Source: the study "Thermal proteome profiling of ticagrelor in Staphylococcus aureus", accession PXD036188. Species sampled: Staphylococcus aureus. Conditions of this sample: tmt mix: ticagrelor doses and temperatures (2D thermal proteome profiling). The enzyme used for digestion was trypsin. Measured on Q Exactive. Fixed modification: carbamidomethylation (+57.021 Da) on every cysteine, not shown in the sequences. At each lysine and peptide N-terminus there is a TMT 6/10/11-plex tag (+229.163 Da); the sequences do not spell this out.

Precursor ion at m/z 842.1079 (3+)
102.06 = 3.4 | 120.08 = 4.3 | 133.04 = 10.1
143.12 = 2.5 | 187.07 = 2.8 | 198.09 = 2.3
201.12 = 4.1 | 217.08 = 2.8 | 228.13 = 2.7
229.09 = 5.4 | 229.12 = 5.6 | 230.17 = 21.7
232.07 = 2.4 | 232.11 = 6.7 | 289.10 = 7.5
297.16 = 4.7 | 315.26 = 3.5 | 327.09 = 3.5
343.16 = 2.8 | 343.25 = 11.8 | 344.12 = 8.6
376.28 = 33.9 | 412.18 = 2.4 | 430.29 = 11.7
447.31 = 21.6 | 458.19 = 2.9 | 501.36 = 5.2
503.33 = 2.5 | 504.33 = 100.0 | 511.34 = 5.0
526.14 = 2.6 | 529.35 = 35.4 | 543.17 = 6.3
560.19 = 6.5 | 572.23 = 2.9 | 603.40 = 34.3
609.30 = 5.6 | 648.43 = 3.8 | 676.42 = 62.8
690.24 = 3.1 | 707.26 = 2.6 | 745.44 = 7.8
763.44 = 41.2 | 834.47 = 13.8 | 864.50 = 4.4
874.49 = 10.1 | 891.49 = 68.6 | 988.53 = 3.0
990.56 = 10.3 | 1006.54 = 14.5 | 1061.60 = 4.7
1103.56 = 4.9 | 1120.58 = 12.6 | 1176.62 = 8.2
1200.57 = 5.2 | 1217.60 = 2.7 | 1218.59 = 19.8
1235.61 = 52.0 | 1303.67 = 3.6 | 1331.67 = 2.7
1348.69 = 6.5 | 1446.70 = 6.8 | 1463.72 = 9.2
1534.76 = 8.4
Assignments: 504.33 y3, 891.49 y7, 676.42 b4, 1235.61 b9, 529.35 b3, 603.40 y4, 376.28 y1, 230.17 whole tag, 447.31 y2, 1218.59 b9-NH3, 1006.54 b7, 834.47 y6, 1120.58 b8, 343.25 b1, 430.29 b2, 990.56 y8, 133.04 immonium C(cam), 874.49 b6-H2O, 1463.72 b11, 344.12 int(NND), 1534.76 b12, 1176.62 y10, 745.44 b5-H2O, 289.10 int(GAC), 1446.70 b11-NH3, 1348.69 b10, 229.12 int(DI), 229.09 int(NN), 501.36 a3, 511.34 b3-H2O, 1103.56 b8-NH3, 1061.60 y9, 120.08 immonium F, 201.12 int(DI-CO), 648.43 a4, 315.26 a1, 102.06 immonium E, 988.53 b7-H2O, 458.19 int(NDID), 343.16 int(NDI), 217.08 int(SE), 187.07 int(DA), 1217.60 b9-H2O, 1331.67 b10-NH3, 228.13 int(AVG), 232.07 int(AC)
Candidate: ISVFSENNDIDAVGACVGAK - almost certain, 99%
Mods: only the fixed ones | Precursor error: -1.0 ppm | Explained intensity: 86% | Measured neutral mass: 2523.302 Da